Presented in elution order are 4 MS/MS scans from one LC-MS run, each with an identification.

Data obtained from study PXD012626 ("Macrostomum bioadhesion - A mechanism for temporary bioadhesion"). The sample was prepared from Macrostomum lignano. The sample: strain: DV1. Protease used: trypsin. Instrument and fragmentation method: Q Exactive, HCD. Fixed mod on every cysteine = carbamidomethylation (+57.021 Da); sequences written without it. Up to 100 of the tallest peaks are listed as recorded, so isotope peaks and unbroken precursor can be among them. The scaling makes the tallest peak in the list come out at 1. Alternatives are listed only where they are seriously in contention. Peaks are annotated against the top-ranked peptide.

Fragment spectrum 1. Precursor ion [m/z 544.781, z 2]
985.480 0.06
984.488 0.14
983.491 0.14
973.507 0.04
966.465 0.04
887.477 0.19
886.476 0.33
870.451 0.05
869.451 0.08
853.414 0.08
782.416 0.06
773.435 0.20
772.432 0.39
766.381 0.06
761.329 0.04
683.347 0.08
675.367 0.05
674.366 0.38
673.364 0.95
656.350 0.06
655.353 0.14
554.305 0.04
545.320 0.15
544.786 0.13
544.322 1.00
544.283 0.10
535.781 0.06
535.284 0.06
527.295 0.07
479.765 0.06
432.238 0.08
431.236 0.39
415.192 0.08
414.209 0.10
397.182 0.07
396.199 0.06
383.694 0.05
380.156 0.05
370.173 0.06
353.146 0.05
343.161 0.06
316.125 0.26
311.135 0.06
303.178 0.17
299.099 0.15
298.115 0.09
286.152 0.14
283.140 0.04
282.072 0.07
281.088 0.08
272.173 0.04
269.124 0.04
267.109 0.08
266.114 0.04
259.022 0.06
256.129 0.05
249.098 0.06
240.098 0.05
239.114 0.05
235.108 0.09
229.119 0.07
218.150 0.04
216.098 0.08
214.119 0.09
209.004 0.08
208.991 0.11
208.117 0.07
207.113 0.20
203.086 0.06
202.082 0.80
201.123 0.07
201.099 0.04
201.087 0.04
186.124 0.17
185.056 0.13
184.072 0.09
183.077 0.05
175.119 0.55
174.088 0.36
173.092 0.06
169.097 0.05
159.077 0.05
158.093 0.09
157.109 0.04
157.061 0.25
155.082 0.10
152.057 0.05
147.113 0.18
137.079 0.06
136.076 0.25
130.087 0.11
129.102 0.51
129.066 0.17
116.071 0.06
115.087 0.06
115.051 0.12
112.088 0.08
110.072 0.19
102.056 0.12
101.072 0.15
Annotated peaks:
175.119 → y1 +R
303.178 → y2 +Q
431.236 → y3 +Q
673.364 → y5 +EI
772.432 → y6 +V
886.476 → y7 +N
973.507 → y8 +S
202.082 → b2 +NS
316.125 → b3 +N
415.192 → b4 +V
157.109 → y1-H2O
158.093 → y1-NH3
286.152 → y2-NH3
414.209 → y3-NH3
527.295 → y4-NH3
655.353 → y5-H2O
869.451 → y7-NH3
184.072 → b2-H2O
185.056 → b2-NH3
298.115 → b3-H2O
299.099 → b3-NH3
397.182 → b4-H2O
174.088 → a2
186.124 → NV-CO internal
201.123 → VE-CO internal
214.119 → NV internal
229.119 → VE internal
343.161 → NVE internal
101.072 → imm Q
102.056 → imm E
112.088 → imm R-NH3
203.086 → b2+i
432.238 → y3+i
656.350 → y5-H2O+i
674.366 → y5+i
675.367 → y5+2i
773.435 → y6+i
870.451 → y7-NH3+i
887.477 → y7+i
Match: NSNVEIQQR via the M+1 peak
Conf.: very strong, 99%
PTMs: none
Elemental formula: C43H74N16O17
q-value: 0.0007
Measured neutral mass: 1087.547 Da (M+1 peak)

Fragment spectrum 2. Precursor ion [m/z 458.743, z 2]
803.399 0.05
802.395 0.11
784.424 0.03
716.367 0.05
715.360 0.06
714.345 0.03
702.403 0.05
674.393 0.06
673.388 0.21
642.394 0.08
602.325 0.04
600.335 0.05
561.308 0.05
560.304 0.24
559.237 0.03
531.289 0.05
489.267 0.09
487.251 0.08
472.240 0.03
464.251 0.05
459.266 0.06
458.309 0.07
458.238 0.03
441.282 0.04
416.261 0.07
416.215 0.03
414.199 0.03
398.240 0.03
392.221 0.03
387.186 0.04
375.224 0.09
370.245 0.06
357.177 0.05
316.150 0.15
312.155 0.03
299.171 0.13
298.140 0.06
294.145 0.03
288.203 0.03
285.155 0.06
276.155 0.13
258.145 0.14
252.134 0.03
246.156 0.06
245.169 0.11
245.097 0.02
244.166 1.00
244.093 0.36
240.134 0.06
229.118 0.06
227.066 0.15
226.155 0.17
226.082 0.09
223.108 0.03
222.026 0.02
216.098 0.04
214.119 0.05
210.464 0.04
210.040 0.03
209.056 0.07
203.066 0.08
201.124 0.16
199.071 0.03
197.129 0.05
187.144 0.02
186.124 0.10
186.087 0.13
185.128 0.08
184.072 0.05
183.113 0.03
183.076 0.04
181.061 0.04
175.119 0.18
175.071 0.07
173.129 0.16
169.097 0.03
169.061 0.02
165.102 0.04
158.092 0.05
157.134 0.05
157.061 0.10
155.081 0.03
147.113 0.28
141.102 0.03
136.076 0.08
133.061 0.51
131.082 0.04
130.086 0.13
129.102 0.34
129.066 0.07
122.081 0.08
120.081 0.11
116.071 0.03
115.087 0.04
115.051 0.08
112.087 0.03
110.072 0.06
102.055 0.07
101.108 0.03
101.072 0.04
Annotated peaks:
147.113 → y1 +K
244.166 → y2 +P
416.215 → y4 +GD
487.251 → y5 +A
600.335 → y6 +L
715.360 → y7 +D
802.395 → y8 +S
201.124 → b2 +IS
316.150 → b3 +D
129.102 → y1-H2O
130.086 → y1-NH3
226.155 → y2-H2O
183.113 → b2-H2O
298.140 → b3-H2O
173.129 → a2
387.186 → SDLA internal
101.108 → imm K
245.169 → y2+i
716.367 → y7+i
803.399 → y8+i
Match: ISDLAGDPK via the M+1 peak
Conf.: strong, 90%
PTMs: none
Elemental formula: C39H66N10O15
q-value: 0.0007
Measured neutral mass: 915.471 Da (M+1 peak)
Probably co-isolated: DQLANVEK, 2+, precursor 458.74. Ions: b2 244.093, y2 276.155, b3 357.177, y3 375.224, y4 489.267, y5 560.304, y6 673.388

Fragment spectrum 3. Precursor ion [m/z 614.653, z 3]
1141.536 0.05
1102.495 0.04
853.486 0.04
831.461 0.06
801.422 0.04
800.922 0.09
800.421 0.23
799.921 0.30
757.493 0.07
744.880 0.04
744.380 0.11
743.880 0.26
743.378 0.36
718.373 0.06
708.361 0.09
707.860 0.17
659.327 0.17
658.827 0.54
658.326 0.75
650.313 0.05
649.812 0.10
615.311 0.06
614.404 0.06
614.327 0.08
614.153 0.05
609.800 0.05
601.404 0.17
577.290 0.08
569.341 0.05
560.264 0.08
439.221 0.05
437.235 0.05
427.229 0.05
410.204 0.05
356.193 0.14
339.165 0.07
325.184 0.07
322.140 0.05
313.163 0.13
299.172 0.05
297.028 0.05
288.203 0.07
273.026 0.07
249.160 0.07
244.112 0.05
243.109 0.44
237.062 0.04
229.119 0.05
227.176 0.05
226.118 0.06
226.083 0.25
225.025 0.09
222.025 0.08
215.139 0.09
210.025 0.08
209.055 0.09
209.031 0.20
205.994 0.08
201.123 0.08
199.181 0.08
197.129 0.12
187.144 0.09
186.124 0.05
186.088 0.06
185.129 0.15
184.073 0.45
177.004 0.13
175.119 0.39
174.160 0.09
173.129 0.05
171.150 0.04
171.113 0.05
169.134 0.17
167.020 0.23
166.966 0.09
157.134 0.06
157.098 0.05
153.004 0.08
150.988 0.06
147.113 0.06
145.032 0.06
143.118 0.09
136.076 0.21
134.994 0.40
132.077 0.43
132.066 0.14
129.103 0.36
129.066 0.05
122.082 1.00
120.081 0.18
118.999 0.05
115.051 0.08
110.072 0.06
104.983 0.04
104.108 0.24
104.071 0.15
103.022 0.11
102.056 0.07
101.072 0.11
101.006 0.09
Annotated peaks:
175.119 → y1 +R
577.290 → y4 +MRD
560.264 → y9^2
609.800 → y10^2 +V
658.326 → y11^2 +P
707.860 → y12^2 +V
743.378 → y13^2 +A
799.921 → y14^2 +I
243.109 → b2 +NQ
356.193 → b3 +I
427.229 → b4 +A
1102.495 → y9-NH3
649.812 → y11-NH3^2
226.083 → b2-NH3
339.165 → b3-NH3
410.204 → b4-NH3
299.172 → QGL internal
101.072 → imm Q
102.056 → imm E
244.112 → b2+i
650.313 → y11-NH3^2+i
658.827 → y11^2+i
659.327 → y11^2+2i
708.361 → y12^2+i
743.880 → y13^2+i
744.380 → y13^2+2i
744.880 → y13^2+3i
800.421 → y14^2+i
800.922 → y14^2+2i
801.422 → y14^2+3i
Match: NQIAVPVQGLEDMRDR via the M+1 peak
Conf.: very strong, 99%
PTMs: none
Elemental formula: C76H129N25O26S
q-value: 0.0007
Measured neutral mass: 1840.937 Da (M+1 peak)

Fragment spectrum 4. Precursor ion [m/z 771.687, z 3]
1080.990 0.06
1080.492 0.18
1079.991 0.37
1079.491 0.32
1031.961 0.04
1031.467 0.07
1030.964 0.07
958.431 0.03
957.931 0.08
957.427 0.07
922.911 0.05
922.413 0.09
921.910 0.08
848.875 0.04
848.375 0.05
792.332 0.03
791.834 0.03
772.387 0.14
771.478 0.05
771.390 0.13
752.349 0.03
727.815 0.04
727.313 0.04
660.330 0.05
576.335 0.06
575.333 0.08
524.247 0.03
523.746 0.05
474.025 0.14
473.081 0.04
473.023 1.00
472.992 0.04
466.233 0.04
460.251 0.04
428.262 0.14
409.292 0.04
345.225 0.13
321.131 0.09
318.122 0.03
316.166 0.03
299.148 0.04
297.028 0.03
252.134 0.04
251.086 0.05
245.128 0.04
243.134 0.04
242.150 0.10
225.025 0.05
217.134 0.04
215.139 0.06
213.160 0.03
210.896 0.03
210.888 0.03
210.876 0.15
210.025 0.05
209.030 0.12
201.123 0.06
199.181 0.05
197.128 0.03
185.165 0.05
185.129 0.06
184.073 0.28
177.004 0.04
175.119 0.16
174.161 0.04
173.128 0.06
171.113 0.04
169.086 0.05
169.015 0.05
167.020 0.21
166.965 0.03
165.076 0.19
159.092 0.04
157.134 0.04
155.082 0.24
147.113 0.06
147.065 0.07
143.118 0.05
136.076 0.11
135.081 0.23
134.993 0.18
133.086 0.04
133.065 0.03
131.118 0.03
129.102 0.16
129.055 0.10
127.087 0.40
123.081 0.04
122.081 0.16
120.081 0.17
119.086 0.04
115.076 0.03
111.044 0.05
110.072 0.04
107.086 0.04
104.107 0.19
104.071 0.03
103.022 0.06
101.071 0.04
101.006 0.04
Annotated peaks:
175.119 → y1 +R
345.225 → y3 +AV
460.251 → y4 +D
660.330 → y6 +AE
466.233 → y8^2 +RD
523.746 → y9^2 +D
727.313 → y12^2 +YED
791.834 → y13^2 +E
848.375 → y14^2 +I
921.910 → y15^2 +F
957.427 → y16^2 +A
1030.964 → y17^2 +F
1079.491 → y18^2 +P
752.349 → y19^3 +P
155.082 → b2 +GP
252.134 → b3 +P
127.087 → a2
316.166 → PFA internal
120.081 → imm F
136.076 → imm Y
524.247 → y9^2+i
727.815 → y12^2+i
792.332 → y13^2+i
848.875 → y14^2+i
922.413 → y15^2+i
922.911 → y15^2+2i
957.931 → y16^2+i
958.431 → y16^2+2i
1031.467 → y17^2+i
1031.961 → y17^2+2i
1079.991 → y18^2+i
1080.492 → y18^2+2i
1080.990 → y18^2+3i
Match: GPPFAFIEYEDDRDAEDAVR via the M+1 peak
Conf.: very strong, 99%
PTMs: none
Elemental formula: C102H146N26O36
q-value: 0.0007
Measured neutral mass: 2312.039 Da (M+1 peak)